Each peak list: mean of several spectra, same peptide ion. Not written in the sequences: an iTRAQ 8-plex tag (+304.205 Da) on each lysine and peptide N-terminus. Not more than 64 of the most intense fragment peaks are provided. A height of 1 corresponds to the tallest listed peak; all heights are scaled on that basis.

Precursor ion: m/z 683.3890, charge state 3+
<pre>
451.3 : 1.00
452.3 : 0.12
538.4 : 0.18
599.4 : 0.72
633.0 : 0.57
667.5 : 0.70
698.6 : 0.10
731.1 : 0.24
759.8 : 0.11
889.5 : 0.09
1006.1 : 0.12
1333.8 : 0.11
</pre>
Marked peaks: y1 +K 451.3, b9(2+) 633.0, b10-H2O 1333.8, b10-H2O(2+) 667.5, y1+i 452.3
Best candidate: APVSLDFETSVFK - 0.60; alternatively something unlisted - 0.40

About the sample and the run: In terms of species, the sample is from Arabidopsis thaliana. Dissociation method: CID. Fragment tolerance: 0.5 m/z.